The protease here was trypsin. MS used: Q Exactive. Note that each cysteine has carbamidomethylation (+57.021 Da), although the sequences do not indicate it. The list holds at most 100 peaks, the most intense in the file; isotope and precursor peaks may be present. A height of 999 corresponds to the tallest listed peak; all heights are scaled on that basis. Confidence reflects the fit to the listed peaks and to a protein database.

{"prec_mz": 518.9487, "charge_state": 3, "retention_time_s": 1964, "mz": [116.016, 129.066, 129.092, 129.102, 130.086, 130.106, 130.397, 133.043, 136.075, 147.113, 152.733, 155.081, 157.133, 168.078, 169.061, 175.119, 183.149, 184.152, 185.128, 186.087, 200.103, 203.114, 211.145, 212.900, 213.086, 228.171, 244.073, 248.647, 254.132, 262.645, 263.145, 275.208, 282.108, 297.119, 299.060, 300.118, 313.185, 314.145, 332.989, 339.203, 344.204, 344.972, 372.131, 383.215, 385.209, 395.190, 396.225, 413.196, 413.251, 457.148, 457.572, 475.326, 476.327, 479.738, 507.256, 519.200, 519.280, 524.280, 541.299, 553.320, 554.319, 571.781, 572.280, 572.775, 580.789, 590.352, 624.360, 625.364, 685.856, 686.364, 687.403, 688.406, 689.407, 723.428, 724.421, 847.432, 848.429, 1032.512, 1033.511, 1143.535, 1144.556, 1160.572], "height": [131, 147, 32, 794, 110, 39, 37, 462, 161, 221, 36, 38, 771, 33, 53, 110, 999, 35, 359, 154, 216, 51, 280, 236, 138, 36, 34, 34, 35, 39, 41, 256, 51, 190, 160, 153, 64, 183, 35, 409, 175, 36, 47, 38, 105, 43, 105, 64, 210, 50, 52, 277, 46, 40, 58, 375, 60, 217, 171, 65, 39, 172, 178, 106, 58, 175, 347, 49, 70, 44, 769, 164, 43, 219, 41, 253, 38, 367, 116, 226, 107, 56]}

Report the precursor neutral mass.
By the relation M = (m/z − 1.00728) × 3, M is 1553.824 Da.

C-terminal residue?
Lysine, symbol K.

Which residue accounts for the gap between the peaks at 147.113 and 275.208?
The difference is 128.095, which corresponds to lysine (K), residue mass 128.095.

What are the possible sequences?
LAPIQGQCPDSLKK (confidence 0.99)

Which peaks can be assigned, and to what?
147.113: y1; 275.208: y2; 475.326: y4; 590.352: y5; 687.403: y6; 344.204: y6 2+; 847.432: y7; 1032.512: y9; 1160.572: y10; 580.789: y10 2+; 685.856: y12 2+; 457.572: y12 3+; 185.128: b2; 129.102: y1-H2O; 130.086: y1-NH3; 479.738: y8-NH3 2+; 1143.535: y10-NH3; 571.781: y10-H2O 2+; 572.280: y10-NH3 2+; 157.133: a2; 282.108: PDS-H2O internal; 300.118: PDS internal; 314.145: QGQ internal; 339.203: PIQ internal; 396.225: PIQG internal; 524.280: PIQGQ internal; 541.299: PDSLK internal; 133.043: Imm-C(cam); 130.106: y1-H2O isotope; 476.327: y4 isotope; 686.364: y12 2+ isotope; 688.406: y6 isotope; 689.407: y6 2nd isotope; 848.429: y7 isotope; 1033.511: y9 isotope